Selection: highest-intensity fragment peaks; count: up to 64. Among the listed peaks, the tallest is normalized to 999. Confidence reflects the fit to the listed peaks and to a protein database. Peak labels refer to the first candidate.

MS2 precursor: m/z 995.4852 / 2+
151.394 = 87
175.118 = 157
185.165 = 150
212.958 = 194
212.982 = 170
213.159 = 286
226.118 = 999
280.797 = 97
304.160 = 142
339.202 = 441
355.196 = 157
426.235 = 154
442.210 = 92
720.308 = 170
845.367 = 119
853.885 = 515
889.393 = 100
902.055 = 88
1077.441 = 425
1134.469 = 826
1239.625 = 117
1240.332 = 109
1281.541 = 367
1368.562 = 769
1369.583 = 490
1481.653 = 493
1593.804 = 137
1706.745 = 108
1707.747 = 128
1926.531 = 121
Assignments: y1 175.118; y2 304.160; y6 720.308; y9 1077.441; y10 1134.469; y11 1281.541; y12 1368.562; y13 1481.653; y15 1706.745; y15++ 853.885; y16++ 889.393; b2 213.159; y15-NH3++ 845.367; a2 185.165; int(PQ) 226.118; int(PQI) 339.202; int(PQIS) 426.235; y15 iso1 1707.747
Matches:
1. VLAPQISFGPEMASEEER | 99%
Modified residues: none
Chemical formula: C86H136N22O30S
Matched intensity: 77%
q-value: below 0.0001
Source protein: Ribosyldihydronicotinamide dehydrogenase [quinone] (NQO2, Q3SZT2)
Order taken from the database: V1-L2, P4-Q5, P10-M12, A13-E16

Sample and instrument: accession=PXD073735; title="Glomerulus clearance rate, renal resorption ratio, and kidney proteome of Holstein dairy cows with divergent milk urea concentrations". The sample was prepared from Bos taurus. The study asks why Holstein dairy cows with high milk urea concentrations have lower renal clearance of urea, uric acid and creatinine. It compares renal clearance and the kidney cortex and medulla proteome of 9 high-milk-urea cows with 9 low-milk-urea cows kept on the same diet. The sample: strain: German Holstein; material: kidney cortex and medulla; medium: total mixed ration, 15% crude protein. Enzyme: trypsin. Spectrometer: Q Exactive HF.